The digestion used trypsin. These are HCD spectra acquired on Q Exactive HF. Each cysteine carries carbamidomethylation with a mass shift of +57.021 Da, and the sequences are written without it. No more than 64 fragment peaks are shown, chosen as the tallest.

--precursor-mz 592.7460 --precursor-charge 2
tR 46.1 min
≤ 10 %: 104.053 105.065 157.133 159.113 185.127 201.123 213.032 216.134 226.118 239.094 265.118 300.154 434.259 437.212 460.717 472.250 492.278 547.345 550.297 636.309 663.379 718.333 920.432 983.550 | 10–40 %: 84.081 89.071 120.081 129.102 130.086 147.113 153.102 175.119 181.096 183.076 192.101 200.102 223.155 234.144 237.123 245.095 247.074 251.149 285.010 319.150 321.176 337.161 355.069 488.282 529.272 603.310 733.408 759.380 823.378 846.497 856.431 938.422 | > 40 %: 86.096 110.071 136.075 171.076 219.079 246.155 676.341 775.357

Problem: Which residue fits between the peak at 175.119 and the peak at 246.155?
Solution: Between the peaks lies a gap of 71.036, matching alanine (A), for which the residue mass is 71.037.

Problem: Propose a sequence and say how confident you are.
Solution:
1) DMYGDDLEAR [0.99]

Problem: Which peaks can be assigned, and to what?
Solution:
| m/z | ion |
|---|---|
| 86.096 | imm L/I |
| 104.053 | imm M |
| 136.075 | imm Y |
| 175.119 | y1 |
| 219.079 | a2 |
| 246.155 | y2 |
| 247.074 | b2 |
| 488.282 | y4 |
| 603.310 | y5 |
| 718.333 | y6 |
| 775.357 | y7 |
| 938.422 | y8 |
Another precursor seems to contribute: AQHLADILSSK [z=2] - y1 147.113, b2 200.102, y2 234.144, y3 321.176, b3 337.161, y4 434.259, y5 547.345, b6 636.309, y7 733.408, y8 846.497, y9 983.550